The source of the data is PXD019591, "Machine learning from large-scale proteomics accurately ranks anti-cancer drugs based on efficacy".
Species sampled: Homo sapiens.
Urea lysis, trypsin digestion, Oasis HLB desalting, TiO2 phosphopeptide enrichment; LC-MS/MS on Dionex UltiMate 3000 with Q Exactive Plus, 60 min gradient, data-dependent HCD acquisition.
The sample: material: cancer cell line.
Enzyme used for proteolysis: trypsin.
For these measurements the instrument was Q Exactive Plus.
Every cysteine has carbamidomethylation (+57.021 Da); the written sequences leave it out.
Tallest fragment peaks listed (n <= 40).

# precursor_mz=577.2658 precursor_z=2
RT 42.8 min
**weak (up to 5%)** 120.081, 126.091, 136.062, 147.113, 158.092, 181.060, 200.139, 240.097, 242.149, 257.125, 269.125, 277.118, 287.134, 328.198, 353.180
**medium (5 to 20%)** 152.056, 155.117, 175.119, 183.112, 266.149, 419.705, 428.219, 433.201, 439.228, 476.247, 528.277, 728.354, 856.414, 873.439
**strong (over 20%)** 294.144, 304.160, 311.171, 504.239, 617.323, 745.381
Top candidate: S(+79.97)LQQLAEER (confidence 99%)
Chemical formula: C44H77N14O20P; Calculated monoisotopic mass: 1152.5176 Da; Precursor mass error: -0.5 ppm; Share of listed intensity explained: 79%; Backbone bonds with an ion: 7 of 8; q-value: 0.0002; Precursor neutral mass: 1152.517 Da; Residues the ladder does not order: S1-L2
Assignments: 158.092: y1-17, 175.119: y1, 183.112: b2-98, 242.149: int LQ, 257.125: int QQ, 287.134: y2-17, 304.160: y2, 311.171: b3-98, 428.219: y7-18^2, 433.201: y3, 439.228: b4-98, 504.239: y4, 528.277: prec-98^2, 617.323: y5, 728.354: y6-17, 745.381: y6, 856.414: y7-17, 873.439: y7